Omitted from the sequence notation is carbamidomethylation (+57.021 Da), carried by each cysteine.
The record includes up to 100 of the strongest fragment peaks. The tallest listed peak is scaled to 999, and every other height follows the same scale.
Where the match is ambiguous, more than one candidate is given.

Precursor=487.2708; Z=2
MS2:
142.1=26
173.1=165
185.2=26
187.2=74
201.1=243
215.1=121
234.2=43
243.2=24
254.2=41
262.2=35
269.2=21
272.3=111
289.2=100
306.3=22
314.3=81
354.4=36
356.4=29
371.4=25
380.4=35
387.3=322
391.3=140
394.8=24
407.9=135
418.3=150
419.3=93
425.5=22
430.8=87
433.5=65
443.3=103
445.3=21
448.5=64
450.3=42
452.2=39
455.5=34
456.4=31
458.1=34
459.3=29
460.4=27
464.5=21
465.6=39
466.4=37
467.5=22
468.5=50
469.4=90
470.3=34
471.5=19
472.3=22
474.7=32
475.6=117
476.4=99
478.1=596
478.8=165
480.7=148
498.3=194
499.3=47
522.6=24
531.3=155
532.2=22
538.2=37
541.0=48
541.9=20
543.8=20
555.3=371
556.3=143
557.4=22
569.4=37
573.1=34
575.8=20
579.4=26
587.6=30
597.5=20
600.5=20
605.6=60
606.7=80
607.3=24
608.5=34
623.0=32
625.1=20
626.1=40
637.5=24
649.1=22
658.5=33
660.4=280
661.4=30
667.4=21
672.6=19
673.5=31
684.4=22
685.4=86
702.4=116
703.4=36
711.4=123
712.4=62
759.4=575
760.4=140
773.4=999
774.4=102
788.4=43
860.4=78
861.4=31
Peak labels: 173.1 a2, 201.1 b2, 215.1 y2-NH3, 289.2 y3, 314.3 b3, 387.3 y7^2, 418.3 y4, 443.3 b4, 478.1 precursor-H2O^2, 531.3 y5, 532.2 y5 13C, 660.4 y6, 661.4 y6 13C, 667.4 b6-H2O, 685.4 b6, 773.4 y7, 774.4 y7 13C
Proposed sequence: TVIEIEGGR, probability 0.95
Calculated monoisotopic mass: 972.5240 Da; Bonds covered: 5 of 8; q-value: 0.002; Order not fixed by the main ion series: T1-V2, G7-R9

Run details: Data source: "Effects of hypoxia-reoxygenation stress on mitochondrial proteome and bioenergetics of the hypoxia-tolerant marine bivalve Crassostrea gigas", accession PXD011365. organism=Magallana gigas. The study asks how hypoxia-reoxygenation stress changes mitochondrial function and the mitochondrial proteome and phosphoproteome of the hypoxia-tolerant Pacific oyster. Gill mitochondria from oysters exposed to normoxia (control), 24 h hypoxia, or hypoxia followed by 1 h reoxygenation were analysed. Total mitochondrial proteome (n=3 per condition) and phosphoprotein-enriched fractions (n=5 per condition) were measured. The sample: material: gill mitochondria; extract: phosphoprotein-enriched mitochondrial proteins. The enzyme used for digestion was trypsin. Expect fragment mass errors of up to 0.5 m/z.